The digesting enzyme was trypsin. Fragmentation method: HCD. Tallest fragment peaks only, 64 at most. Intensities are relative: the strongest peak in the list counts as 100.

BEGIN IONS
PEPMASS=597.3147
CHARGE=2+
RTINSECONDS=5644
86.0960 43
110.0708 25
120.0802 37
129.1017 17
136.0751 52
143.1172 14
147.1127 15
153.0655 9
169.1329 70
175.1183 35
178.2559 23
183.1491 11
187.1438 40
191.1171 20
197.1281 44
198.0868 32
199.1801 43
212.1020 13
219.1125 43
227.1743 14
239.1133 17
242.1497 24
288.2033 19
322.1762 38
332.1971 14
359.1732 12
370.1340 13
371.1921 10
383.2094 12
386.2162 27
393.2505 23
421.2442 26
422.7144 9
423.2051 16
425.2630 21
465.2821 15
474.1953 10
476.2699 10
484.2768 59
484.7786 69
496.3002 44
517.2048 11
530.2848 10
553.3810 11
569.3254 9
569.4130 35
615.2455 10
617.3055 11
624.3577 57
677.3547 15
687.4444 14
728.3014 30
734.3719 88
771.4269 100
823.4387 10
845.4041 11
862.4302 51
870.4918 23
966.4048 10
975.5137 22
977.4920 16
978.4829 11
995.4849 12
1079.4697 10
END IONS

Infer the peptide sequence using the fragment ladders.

Precursor (2+) at m/z 597.3147: neutral mass 1192.615 Da.

y series, reading in from the C-terminus, initial value water plus a proton (19.018):
y1 175.1183: +156.1005 = R
y3 383.2094: +208.0911 = possibly A + H
y4 530.2848: +147.0754 = F
y5 677.3547: +147.0699 = F
y6 734.3719: +57.0172 = G
y7 862.4302: +128.0583 = Q
y8 975.5137: +113.0835 = L/I
Intact peptide (MH+) less the final y ion: 218.11 = possibly A + F

b series, read from the N-terminus, beginning at a proton (1.007):
b2 219.1125: +218.1052 = possibly A + F
b3 332.1971: +113.0846 = L/I

Combined: <218.1052>LQGFF<208.0911>R. These steps give only the mass of each gap. Each L may be isoleucine.

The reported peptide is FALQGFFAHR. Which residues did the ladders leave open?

FA weighs 218.106, for the gap of 218.1052.
AH weighs 208.096, for the gap of 208.0911.
Total: 1192.614 Da calculated, 1192.615 Da from the precursor.

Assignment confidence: 99%
Labelled peaks: 86.0960 -> Imm-L/I; 110.0708 -> Imm-H; 120.0802 -> Imm-F; 175.1183 -> y1; 191.1171 -> a2; 219.1125 -> b2; 332.1971 -> b3; 359.1732 -> y6-NH3++; 383.2094 -> y3; 423.2051 -> y7-NH3++; 530.2848 -> y4; 677.3547 -> y5; 734.3719 -> y6; 845.4041 -> y7-NH3; 862.4302 -> y7; 975.5137 -> y8